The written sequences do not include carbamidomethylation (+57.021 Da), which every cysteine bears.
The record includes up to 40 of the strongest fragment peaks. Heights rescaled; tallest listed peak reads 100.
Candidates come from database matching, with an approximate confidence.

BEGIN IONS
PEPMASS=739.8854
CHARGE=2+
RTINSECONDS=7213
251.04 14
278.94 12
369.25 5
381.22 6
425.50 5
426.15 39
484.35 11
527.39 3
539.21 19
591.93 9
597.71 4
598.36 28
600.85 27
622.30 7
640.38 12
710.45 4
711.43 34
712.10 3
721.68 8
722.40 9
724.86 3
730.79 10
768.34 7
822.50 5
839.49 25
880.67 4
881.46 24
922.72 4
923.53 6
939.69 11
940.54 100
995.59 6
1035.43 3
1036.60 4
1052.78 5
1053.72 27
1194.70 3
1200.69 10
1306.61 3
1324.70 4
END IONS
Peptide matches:
* DYFITQLNDTLK[Label:13C(6)15N(2)] (0.99)
Elemental formula: C61[13C]6H103N13[15N]2O22 | Cleavages seen: 9 of 11 | Measured neutral mass: 1477.756 Da
Ion assignments: 251.04 is a2, 278.94 is b2, 369.25 is y3, 426.15 is b3, 484.35 is y4, 527.39 is y9++, 539.21 is b4, 591.93 is y10-H2O++, 598.36 is y5, 600.85 is y10++, 622.30 is b5-H2O, 640.38 is b5, 711.43 is y6, 730.79 is p-H2O++, 768.34 is b6, 822.50 is y7-NH3, 839.49 is y7, 881.46 is b7, 923.53 is y8-NH3, 940.54 is y8, 995.59 is b8, 1036.60 is y9-NH3, 1053.72 is y9, 1200.69 is y10, 1306.61 is b11-H2O, 1324.70 is b11

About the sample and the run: The sample was taken from Staphylococcus aureus subsp. aureus str. Newman. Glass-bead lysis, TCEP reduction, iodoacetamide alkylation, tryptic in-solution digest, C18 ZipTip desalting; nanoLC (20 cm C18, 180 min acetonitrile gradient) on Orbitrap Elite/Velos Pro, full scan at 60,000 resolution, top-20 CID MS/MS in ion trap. Digested with trypsin. The method of fragmentation was CID. Fragment tolerance: 0.5 m/z.